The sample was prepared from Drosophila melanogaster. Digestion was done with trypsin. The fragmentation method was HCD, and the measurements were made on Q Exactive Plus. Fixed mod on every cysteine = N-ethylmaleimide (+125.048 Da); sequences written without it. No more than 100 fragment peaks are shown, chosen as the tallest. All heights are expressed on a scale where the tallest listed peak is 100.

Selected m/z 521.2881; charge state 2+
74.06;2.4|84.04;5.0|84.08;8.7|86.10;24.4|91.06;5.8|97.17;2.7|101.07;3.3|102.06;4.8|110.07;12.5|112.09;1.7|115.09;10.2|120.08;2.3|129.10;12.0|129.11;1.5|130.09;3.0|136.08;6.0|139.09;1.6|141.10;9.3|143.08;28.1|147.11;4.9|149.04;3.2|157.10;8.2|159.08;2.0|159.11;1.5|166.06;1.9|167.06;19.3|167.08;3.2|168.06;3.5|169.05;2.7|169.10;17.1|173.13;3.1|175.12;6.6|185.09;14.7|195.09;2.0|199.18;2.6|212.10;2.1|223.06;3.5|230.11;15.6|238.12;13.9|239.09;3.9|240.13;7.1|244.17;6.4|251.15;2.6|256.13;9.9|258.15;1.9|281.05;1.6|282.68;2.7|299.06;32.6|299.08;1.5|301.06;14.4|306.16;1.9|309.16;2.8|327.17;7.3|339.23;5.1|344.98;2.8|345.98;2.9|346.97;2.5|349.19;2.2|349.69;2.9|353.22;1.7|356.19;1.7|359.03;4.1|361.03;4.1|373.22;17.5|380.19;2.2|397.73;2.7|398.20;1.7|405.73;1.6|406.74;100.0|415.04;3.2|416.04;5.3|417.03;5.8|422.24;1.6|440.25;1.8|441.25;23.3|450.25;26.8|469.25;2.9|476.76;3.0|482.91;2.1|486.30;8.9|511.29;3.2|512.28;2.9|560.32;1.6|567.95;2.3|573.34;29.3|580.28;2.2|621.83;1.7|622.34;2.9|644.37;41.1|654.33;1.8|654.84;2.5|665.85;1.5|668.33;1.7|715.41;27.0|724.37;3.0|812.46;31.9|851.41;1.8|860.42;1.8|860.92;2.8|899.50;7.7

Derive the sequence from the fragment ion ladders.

The 2+ precursor at m/z 521.2881 corresponds to a neutral mass of 1040.562 Da.

Series: y; read from: C-terminus; start: water plus a proton (19.018):
y1 175.12: +156.10 = R
y3 373.22: +198.10 = possibly P + T
y4 486.30: +113.08 = L/I
y5 573.34: +87.04 = S
y6 644.37: +71.03 = A
y7 715.41: +71.04 = A
y8 812.46: +97.05 = P
y9 899.50: +87.04 = S
The whole peptide (MH+) lies 142.07 above the last y ion, matching a gap consistent with A + A

We read the b series from the N-terminus, starting from a proton (1.007):
b2 143.08: +142.07 = a gap consistent with A + A
b3 230.11: +87.03 = S
b4 327.17: +97.06 = P
b5 398.20: +71.03 = A

These singly charged ions give only part of the sequence: <gap 142.07>SPAASL<gap 198.10>R. Read L as L or I.

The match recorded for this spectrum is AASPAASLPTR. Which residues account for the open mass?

142.07 = AA (calculated 142.074)
198.10 = PT (calculated 198.100)
Peptide mass: 1040.561 Da (calculated).

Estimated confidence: 99%
Marked peaks:
* 406.74 = y8++
* 644.37 = y6
* 812.46 = y8
* 573.34 = y5
* 143.08 = b2
* 715.41 = y7
* 450.25 = y9++
* 86.10 = Imm-L/I
* 441.25 = y9-H2O++
* 373.22 = y3
* 169.10 = int(PA)
* 230.11 = b3
* 185.09 = int(SP)
* 238.12 = int(ASP-H2O)
* 115.09 = a2
* 256.13 = int(ASP)
* 141.10 = int(PA-CO)
* 486.30 = y4
* 157.10 = int(SP-CO)
* 899.50 = y9
* 327.17 = b4
* 240.13 = int(PAA)
* 175.12 = y1
* 167.08 = int(SP-H2O)
* 476.76 = y10-H2O++
* 512.28 = parent-H2O++
* 349.69 = y7-NH3++
* 309.16 = b4-H2O
* 397.73 = y8-H2O++
* 74.06 = Imm-T
* 380.19 = b5-H2O
* 212.10 = b3-H2O
* 159.08 = int(AS)
* 440.25 = int(PAASL)
* 112.09 = Imm-R-NH3
* 356.19 = y3-NH3
* 398.20 = b5